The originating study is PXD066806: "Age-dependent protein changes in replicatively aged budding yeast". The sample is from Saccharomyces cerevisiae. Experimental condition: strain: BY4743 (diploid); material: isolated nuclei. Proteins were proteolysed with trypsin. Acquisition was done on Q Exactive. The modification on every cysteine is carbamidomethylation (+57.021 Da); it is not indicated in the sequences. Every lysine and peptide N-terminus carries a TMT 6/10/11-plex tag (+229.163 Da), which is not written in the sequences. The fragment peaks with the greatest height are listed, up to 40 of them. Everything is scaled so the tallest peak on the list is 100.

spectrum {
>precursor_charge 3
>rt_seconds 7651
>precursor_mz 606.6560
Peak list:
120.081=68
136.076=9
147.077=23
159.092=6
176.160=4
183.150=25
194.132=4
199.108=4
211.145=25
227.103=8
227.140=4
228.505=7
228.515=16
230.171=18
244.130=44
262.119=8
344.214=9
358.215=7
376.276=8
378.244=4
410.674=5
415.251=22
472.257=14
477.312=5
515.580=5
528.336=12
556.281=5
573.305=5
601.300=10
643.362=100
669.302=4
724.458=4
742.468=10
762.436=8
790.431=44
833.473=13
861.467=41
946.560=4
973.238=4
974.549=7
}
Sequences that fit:
1. NAIDFAIPLFNEPQ - 0.99
PTMs: only the fixed ones | Formula: C82[13C]4H129N18[15N]O24 | Calculated monoisotopic mass: 1816.9562 Da | Mass error: -5.5 ppm | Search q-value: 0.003 | Protein match: Carbamoyl phosphate synthase arginine-specific large chain (CPA2, P03965) | Location: 1062-1075 | Protein's organism: Saccharomyces cerevisiae | Cleavage: one end was not made by the enzyme
What each peak is: 120.08 is immonium F, 147.08 is y(1), 183.15 is int(IP-CO), 211.15 is int(IP), 227.10 is y(2)-NH3, 230.17 is cleaved tag, 244.13 is y(2), 262.12 is int(FN), 344.21 is b(1), 358.22 is int(PLF), 415.25 is b(2), 472.26 is int(PLFN), 528.34 is b(3), 601.30 is int(PLFNE), 643.36 is b(4), 762.44 is a(5), 790.43 is b(5), 833.47 is a(6), 861.47 is b(6), 946.56 is a(7), 974.55 is b(7)